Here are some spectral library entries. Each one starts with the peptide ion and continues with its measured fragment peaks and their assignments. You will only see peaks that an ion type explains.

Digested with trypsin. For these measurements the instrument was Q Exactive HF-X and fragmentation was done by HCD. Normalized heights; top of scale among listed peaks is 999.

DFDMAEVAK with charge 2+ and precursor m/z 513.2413
235.111 / 999 <a2>
763.375 / 323 <y7>
300.195 / 306 <y3-NH3>
120.083 / 233 <imm(F)>
263.106 / 145 <b2>
648.347 / 139 <y6>
517.305 / 133 <y5>
447.160 / 125 <int. DMAE>
218.153 / 111 <y2>
378.134 / 97 <b3>
147.115 / 96 <y1>
317.223 / 91 <y3>
129.104 / 80 <y1-H2O>
446.266 / 61 <y4>
318.116 / 59 <int. DMA>
Estimated probability: 99%

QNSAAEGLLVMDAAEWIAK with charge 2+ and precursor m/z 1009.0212
1246.667 / 999 <y11>
201.126 / 994 <y2-NH3>
1133.579 / 959 <y10>
1034.512 / 912 <y9>
1416.755 / 854 <y13>
384.156 / 702 <b4-NH3>
1000.016 / 656 <precursor-H2O 2+>
243.113 / 623 <b2>
159.093 / 590 <imm(W)>
218.153 / 559 <y2>
157.136 / 538 <int. IA-CO>
455.195 / 519 <b5-NH3>
227.178 / 498 <int. LL>
641.253 / 481 <b7-NH3>
147.115 / 451 <y1>
903.471 / 450 <y8>
517.322 / 431 <y4>
788.439 / 396 <y7>
185.131 / 384 <int. IA>
401.185 / 376 <b4>
1545.814 / 365 <y14>
101.073 / 355 <a1>
129.104 / 324 <y1-H2O>
754.349 / 302 <b8-NH3>
867.437 / 286 <b9-NH3>
Estimated probability: 99%